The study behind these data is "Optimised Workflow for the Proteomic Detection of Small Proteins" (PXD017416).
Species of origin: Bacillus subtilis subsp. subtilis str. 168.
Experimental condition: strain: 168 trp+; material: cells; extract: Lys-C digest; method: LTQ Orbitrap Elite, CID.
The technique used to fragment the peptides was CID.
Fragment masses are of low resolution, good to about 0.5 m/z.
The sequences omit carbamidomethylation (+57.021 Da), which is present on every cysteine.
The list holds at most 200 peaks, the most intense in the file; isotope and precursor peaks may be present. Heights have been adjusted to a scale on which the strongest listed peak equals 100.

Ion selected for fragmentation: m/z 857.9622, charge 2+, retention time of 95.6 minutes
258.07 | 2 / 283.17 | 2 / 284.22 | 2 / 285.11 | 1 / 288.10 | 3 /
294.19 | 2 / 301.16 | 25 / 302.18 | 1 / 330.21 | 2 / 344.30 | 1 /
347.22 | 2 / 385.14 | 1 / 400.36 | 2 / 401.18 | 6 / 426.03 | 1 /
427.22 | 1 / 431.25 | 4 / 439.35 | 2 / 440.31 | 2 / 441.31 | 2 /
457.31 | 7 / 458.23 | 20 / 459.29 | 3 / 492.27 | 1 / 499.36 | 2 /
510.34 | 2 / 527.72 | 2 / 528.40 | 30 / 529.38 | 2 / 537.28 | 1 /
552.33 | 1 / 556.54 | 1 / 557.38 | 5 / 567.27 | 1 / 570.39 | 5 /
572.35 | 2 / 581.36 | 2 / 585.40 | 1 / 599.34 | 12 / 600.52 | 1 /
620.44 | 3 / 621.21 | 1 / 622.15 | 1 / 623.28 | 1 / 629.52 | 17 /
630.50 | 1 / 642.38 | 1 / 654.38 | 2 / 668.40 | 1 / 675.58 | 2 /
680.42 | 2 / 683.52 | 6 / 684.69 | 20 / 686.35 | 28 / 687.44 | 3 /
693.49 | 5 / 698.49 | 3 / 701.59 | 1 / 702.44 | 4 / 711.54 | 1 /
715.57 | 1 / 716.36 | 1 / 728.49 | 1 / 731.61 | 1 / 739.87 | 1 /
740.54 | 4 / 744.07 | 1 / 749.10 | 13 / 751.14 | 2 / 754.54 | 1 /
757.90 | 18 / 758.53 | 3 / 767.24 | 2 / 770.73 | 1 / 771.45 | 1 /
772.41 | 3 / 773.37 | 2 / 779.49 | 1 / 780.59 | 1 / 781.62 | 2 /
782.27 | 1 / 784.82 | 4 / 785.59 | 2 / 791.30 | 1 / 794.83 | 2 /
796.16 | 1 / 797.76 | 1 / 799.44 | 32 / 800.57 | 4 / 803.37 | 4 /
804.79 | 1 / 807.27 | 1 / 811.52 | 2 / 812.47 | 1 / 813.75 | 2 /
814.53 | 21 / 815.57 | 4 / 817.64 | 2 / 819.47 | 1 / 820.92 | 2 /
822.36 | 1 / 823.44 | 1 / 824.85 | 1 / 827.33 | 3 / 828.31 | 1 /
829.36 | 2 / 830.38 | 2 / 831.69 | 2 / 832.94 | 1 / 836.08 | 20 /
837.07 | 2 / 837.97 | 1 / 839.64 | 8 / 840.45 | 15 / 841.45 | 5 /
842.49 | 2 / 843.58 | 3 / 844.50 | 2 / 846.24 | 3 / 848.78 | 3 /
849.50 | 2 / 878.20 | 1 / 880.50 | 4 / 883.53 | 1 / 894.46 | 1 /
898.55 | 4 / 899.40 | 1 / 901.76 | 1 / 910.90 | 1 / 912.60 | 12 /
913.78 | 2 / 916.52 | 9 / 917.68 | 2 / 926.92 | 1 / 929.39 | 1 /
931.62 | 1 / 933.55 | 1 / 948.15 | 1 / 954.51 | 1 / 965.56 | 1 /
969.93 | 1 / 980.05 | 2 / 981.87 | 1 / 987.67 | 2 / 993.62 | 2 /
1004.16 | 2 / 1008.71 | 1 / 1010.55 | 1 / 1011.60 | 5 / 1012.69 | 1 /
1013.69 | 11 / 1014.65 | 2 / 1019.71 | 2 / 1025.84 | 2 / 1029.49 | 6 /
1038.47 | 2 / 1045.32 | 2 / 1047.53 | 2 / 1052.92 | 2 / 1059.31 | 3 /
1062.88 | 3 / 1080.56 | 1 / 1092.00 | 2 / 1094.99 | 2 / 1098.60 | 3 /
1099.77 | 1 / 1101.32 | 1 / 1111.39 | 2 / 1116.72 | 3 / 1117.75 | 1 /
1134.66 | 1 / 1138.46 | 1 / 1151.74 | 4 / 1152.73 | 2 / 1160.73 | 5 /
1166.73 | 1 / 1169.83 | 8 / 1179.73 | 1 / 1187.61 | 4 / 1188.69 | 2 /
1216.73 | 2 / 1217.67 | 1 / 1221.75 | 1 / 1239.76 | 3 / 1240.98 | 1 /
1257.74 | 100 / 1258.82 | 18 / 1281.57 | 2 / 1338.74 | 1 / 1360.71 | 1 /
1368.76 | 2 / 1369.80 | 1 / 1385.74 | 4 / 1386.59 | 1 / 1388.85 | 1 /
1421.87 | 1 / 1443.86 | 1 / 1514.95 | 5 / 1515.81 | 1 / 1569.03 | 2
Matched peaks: 431.25 (y3 +HFK); 528.40 (y4 +P); 599.34 (y5 +A); 686.35 (y6 +S); 799.44 (y7 +L); 400.36 (y7++); 912.60 (y8 +I); 1013.69 (y9 +T); 1160.73 (y10 +F); 1257.74 (y11 +P); 629.52 (y11++); 1385.74 (y12 +Q); 693.49 (y12++); 1514.95 (y13 +E); 757.90 (y13++); 330.21 (b3 +TVE); 458.23 (b4 +Q); 702.44 (b6 +PF); 803.37 (b7 +T); 916.52 (b8 +I); 1029.49 (b9 +L); 1116.72 (b10 +S); 1187.61 (b11 +A); 510.34 (y4-H2O); 1239.76 (y11-H2O); 1368.76 (y12-NH3); 684.69 (y12-H2O++); 749.10 (y13-H2O++); 440.31 (b4-H2O); 898.55 (b8-H2O); 1011.60 (b9-H2O); 1098.60 (b10-H2O); 459.29 (b4 isotope); 529.38 (y4 isotope); 600.52 (y5 isotope); 687.44 (y6 isotope); 800.57 (y7 isotope); 899.40 (b8-H2O isotope); 913.78 (y8 isotope); 917.68 (b8 isotope); 1012.69 (b9-H2O isotope); 1014.65 (y9 isotope); 1099.77 (b10-H2O isotope); 1117.75 (b10 isotope); 1188.69 (b11 isotope); 1258.82 (y11 isotope); 1369.80 (y12-NH3 isotope); 1386.59 (y12 isotope); 1515.81 (y13 isotope)
Candidates, best first:
#1 TVEQPFTILSAPHFK | confident, 99%
PTMs: none | Theoretical neutral mass: 1713.9090 Da | Precursor mass error: +0.5 ppm | Cleavages seen: 11 of 14 | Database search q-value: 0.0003 | From protein: Phosphoenolpyruvate carboxykinase (ATP) (pckA, P54418) | Position in protein: 148-162 | Organism: Bacillus subtilis | Measured neutral mass: 1713.910 Da | Order not fixed by the main ion series: T1-V2, H13-K15